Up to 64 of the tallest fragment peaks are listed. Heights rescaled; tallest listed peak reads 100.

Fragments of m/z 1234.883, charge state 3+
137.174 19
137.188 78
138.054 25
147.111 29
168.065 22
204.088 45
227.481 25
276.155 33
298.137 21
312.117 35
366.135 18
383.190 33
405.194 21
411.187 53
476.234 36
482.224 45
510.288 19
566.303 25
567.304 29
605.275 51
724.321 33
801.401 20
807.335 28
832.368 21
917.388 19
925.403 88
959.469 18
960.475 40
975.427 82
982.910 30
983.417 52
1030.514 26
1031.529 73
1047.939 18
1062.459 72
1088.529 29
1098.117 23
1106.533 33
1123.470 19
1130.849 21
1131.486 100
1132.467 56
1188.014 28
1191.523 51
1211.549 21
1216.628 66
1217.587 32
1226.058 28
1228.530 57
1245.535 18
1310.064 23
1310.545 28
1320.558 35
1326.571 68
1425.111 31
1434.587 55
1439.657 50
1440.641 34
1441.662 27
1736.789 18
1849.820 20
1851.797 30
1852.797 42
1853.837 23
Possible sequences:
1. QAEVASQETKEDLPAENGENKNEESPASDEAEEK (0.90)
PTMs: none | Calculated monoisotopic mass: 3701.6300 Da | Intensity explained: 28% | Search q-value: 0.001 | From protein: Neuronal vesicle trafficking associated 2 (NSG2, A0ABI0NJ96) | Protein positions: 168-201 | Taxon: Bos taurus | Measured neutral mass: 3701.627 Da
Annotated peaks: y1 147.111, y2 276.155, internal PAE 298.137, b3-NH3 312.117, y3 405.194, b4-NH3 411.187, y4 476.234, b5-NH3 482.224, y5 605.275, y7 807.335, y9 975.427, y10 1062.459, y12 1320.558, y13 1434.587, b27-H2O 2+ 1439.657

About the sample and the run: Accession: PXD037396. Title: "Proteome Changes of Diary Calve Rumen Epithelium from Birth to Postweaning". Material from Bos taurus was analysed. Digestion protease: trypsin. Instrument: Q Exactive HF; fragmentation: HCD.